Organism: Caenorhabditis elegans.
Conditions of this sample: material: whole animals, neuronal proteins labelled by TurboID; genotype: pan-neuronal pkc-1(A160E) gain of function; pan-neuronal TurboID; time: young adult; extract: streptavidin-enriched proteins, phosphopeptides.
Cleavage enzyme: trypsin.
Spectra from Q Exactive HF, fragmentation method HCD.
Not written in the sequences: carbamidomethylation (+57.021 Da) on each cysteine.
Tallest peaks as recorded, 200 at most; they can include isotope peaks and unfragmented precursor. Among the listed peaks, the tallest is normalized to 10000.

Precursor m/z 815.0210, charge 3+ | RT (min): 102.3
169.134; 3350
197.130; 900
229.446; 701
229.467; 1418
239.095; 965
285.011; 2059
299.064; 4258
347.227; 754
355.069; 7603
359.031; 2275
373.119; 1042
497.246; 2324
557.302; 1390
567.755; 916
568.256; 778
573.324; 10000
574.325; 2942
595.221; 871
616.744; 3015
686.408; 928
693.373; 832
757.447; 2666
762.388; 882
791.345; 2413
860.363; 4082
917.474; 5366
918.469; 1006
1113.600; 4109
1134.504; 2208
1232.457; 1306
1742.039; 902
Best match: GEART[+79.9663]PVS[+79.9663]PCDPVCAIPESIK, good
Theoretical neutral mass: 2442.0362 Da; Error: +2.0 ppm; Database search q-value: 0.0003; Organism: Caenorhabditis elegans; Order not fixed by the main ion series: G1-T5, P6-V7, S8-D11, P12-V13, P17-E18, S19-K21
Annotation: internal PV-CO 169.134, internal PV 197.130, y3 347.227, internal PCD 373.119, b5-H3PO4 497.246, y10++ 557.302, y5 573.324, y5 iso1 574.325, b5 595.221, b11-H3PO4++ 616.744, y6 686.408, b7-H3PO4 693.373, y7 757.447, b7 791.345, b8-H3PO4 860.363, y8 917.474, y10 1113.600